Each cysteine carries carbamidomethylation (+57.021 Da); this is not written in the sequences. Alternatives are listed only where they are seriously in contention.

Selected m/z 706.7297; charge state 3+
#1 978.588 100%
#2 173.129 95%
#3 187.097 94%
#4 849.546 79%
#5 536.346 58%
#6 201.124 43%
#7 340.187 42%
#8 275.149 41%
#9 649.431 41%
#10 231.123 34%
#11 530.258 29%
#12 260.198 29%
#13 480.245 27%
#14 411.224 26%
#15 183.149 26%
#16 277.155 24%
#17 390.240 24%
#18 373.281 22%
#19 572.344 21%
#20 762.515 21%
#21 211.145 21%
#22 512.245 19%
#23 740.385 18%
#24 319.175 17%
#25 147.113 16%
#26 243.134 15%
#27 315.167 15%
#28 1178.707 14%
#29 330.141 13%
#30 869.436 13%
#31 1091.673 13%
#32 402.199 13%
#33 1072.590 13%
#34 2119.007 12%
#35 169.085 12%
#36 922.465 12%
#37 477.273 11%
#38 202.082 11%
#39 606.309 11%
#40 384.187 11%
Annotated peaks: 147.113 y1, 173.129 a2, 183.149 PL-CO internal, 201.124 b2, 202.082 NS internal, 211.145 PL internal, 243.134 LE internal, 260.198 y2, 277.155 IY internal, 315.167 b3, 330.141 NSQ internal, 340.187 PLE internal, 373.281 y3, 384.187 b4-H2O, 390.240 LIY internal, 402.199 b4, 411.224 PLEA internal, 477.273 SLIY internal, 512.245 b5-H2O, 530.258 b5, 536.346 y4, 649.431 y5, 762.515 y6, 849.546 y7, 869.436 b8, 922.465 b9-H2O, 978.588 y8, 1091.673 y9, 1178.707 y10
Match: SLNSQPLEASIESLIYLLK
ID confidence: very strong
Formula: C96H160N22O31; Mass error: +2.5 ppm; Intensity explained: 74%; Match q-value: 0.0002; Protein: Translation initiation factor eIF2B subunit beta (SMACR_05527, A0A8S8ZTR9); Residues: 18-36; Species: Sordaria macrospora; Observed mass: 2117.167 Da

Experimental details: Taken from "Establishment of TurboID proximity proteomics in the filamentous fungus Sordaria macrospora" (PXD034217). The biological source of the sample is Sordaria macrospora. Enzyme: trypsin. Source instrument: Q Exactive HF. Multiply charged fragments may be listed at their singly charged m/z, since the data were charge-deconvoluted.